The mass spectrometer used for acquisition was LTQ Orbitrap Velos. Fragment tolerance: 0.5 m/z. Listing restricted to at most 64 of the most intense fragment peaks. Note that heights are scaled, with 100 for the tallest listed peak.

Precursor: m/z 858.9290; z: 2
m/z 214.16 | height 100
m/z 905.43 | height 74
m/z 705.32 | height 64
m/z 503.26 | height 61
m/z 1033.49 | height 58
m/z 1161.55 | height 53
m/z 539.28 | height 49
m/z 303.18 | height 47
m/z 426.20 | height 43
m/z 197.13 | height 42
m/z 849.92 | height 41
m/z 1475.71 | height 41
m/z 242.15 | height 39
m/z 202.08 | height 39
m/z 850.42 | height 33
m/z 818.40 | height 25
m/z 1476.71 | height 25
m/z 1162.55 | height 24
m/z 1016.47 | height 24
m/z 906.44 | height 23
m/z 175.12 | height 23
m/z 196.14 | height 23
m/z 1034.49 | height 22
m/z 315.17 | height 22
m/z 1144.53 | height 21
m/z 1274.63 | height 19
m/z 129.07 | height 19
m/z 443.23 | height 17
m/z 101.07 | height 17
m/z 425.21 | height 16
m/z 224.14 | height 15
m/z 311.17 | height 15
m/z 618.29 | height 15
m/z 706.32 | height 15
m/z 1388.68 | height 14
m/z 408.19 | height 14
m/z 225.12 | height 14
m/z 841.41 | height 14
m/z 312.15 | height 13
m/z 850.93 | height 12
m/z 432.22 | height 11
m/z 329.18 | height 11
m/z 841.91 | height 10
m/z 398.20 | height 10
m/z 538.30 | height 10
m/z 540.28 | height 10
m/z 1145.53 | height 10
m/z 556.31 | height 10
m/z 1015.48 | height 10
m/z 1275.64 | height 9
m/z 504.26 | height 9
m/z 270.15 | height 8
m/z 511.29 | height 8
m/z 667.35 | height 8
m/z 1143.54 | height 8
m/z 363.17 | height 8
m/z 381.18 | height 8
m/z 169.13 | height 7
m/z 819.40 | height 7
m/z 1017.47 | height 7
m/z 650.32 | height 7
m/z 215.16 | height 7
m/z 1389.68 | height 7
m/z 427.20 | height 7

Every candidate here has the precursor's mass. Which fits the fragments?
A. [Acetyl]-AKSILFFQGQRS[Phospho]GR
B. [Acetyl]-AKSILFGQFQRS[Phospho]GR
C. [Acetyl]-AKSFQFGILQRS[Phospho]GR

The peptide is [Acetyl]-AKSILFFQGQRS[Phospho]GR (A). Compare the matched b and y ions: 11 for A, 9 for B and 7 for C.

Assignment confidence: 0.99
Annotation:
- 175.12: y1+
- 214.16: a2+
- 224.14: b2-H2O+
- 242.15: b2+
- 311.17: b3-H2O+
- 329.18: b3+
- 381.18: y3-H2O+
- 425.21: b4-NH3+
- 538.30: b5-NH3+
- 849.92: prec-H2O++
- 1015.48: y8+
- 1016.47: b9-H2O+
- 1144.53: y9-H2O+ or b10-H2O+
- 1275.64: y10+
- 1388.68: y11+
- 1389.68: y11+ isotope
- 1475.71: y12+
- 1476.71: y12+ isotope